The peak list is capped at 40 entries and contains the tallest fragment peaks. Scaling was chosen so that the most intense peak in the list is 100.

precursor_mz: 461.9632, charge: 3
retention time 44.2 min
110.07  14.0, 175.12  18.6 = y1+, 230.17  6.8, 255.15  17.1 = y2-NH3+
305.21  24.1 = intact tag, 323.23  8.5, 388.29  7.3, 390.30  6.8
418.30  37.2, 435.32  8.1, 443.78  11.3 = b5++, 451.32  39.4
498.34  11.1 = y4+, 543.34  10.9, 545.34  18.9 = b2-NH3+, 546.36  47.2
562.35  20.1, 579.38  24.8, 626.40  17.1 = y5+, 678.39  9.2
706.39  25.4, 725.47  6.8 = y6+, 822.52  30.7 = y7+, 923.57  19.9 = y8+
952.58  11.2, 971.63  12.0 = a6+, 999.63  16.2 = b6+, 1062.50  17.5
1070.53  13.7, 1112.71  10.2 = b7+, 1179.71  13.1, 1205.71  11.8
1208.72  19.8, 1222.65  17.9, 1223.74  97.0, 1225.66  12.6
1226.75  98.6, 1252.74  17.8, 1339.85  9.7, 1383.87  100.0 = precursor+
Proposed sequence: [TMTpro]-RTPVQLLPR
Posterior probability: 99%
Mods: a TMTpro tag on the N-terminus
Formula: C56[13C]7H111N17[15N]2O15
Error: -0.4 ppm
Matched intensity: 34%
Cleavages seen: 8 of 8
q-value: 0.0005

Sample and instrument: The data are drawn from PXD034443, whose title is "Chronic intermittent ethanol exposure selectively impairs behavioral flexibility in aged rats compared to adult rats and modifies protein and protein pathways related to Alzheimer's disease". The sample derives from Rattus norvegicus. Experimental condition: material: hippocampus; time: aged (70 weeks old at start); tmt mix: ethanol gavage and water gavage rats; fraction: 13. Enzymatic digestion was performed using trypsin. Analysis was carried out on Q Exactive HF.